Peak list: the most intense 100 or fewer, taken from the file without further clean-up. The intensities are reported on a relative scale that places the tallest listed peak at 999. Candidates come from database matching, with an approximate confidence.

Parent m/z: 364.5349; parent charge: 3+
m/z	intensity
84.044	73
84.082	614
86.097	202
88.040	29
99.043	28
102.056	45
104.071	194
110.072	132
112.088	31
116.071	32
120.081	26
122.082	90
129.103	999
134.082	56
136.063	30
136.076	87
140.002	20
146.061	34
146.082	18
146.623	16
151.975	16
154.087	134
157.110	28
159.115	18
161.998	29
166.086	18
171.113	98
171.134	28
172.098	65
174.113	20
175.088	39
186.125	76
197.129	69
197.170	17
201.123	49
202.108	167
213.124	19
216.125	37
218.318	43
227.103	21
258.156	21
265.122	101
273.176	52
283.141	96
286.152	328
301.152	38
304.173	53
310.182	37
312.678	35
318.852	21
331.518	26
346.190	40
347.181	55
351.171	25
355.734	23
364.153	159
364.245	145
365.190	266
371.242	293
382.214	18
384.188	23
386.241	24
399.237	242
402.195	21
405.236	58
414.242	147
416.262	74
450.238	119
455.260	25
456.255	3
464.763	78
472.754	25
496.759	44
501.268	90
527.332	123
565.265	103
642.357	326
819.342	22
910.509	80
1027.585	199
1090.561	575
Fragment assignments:
- 265.12: y2 +M[Oxidation]V
- 450.24: y4 +GK
- 565.27: y5 +D
- 283.14: y5²⁺
- 347.18: y6²⁺ +K
- 286.15: b2 +RE
- 399.24: b3 +I
- 527.33: b4 +K
- 642.36: b5 +D
- 414.24: b7²⁺ +GK
- 201.12: y2-CH4SO
- 386.24: y4-CH4SO
- 501.27: y5-CH4SO
- 382.21: b3-NH3
- 312.68: b5-H2O²⁺
- 405.24: b7-H2O²⁺
- 910.51: b8-CH4SO
- 258.16: a2
- 371.24: a3
- 301.15: internal KDG
- 84.04: immonium E-H2O
- 84.08: immonium K-NH3
- 86.10: immonium L/I
- 88.04: immonium D
- 102.06: immonium E
- 112.09: immonium R-NH3
Best candidate: REIKDGKM[Oxidation]V (0.99)
Mods: oxidation on M8
Theoretical neutral mass: 1090.5805 Da
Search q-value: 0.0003
Protein's organism: Homo sapiens

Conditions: Source organism: Homo sapiens. Conditions of this sample: extract: MHC class I immunoprecipitated peptides. The peptides under study were measured in the absence of a protease digestion step. What were the spectra measured on? orbitrap.